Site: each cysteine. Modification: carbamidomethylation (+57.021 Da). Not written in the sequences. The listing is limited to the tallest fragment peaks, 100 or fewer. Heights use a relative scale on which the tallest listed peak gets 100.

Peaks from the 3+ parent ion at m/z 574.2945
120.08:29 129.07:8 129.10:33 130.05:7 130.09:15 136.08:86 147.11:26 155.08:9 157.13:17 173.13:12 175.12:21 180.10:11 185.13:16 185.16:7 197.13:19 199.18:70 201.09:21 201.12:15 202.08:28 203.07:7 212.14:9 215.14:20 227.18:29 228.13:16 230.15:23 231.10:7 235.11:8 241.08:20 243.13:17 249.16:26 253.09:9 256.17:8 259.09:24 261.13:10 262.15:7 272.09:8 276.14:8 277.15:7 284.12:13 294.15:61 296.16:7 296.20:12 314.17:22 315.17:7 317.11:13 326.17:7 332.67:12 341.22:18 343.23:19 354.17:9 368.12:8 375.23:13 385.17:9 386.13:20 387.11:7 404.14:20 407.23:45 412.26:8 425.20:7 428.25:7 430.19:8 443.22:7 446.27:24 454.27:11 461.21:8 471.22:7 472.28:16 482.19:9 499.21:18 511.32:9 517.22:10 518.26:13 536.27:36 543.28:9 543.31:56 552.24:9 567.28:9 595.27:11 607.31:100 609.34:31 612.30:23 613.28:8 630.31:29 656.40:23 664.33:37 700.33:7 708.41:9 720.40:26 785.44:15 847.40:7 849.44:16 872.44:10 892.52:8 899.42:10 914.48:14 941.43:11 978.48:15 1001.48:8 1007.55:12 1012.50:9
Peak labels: 607.31 = y5; 199.18 = a2; 294.15 = y2; 543.31 = y5-CH4SO; 407.23 = y3; 536.27 = y4; 129.10 = y1-H2O; 227.18 = b2; 630.31 = b6; 147.11 = y1; 720.40 = y6; 230.15 = y2-CH4SO; 656.40 = y6-CH4SO; 612.30 = b6-H2O; 314.17 = internal-EIA; 404.14 = internal-NSDS; 343.23 = y3-CH4SO; 341.22 = b3; 472.28 = y4-CH4SO; 849.44 = y7; 978.48 = y8; 130.09 = y1-NH3; 785.44 = y7-CH4SO; 914.48 = y8-CH4SO; 518.26 = y4-H2O; 317.11 = internal-NSD; 872.44 = b8; 543.28 = b5; 276.14 = y2-H2O; 613.28 = b6-NH3; 430.19 = internal-INSD; 461.21 = internal-AEIM(ox); 1001.48 = b9; 315.17 = internal-INS; 428.25 = b4; 296.16 = internal-EIA-H2O
Peptide call: IINSDSIEEIAEIM(ox)K [99%]
Chemical formula: C73H125N17O28S
Share of listed intensity explained: 49%
Bonds covered: 13 of 14
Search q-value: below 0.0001
Protein match: Phosphotransferase enzyme II, A component (VSAL_II0825, B6ES93)
Residues: 133-147
Apparently also in the isolation window: LYALDHDALVYAISR [z=3] - 175.12 = y1; 262.15 = y2; 277.15 = b2; 375.23 = y3; 446.27 = y4; 609.34 = y5; 892.52 = y8; 899.42 = b8; 1007.55 = y9

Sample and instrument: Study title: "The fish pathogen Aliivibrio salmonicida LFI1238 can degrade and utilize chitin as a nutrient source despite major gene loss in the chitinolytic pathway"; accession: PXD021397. The sample originates from Aliivibrio salmonicida LFI1238. Experimental condition: strain: LFI1238; medium: minimal medium with 1% beta-chitin as sole carbon source; time: mid-exponential phase. Enzyme used for proteolysis: trypsin. MS/MS on Q Exactive, fragmentation by HCD.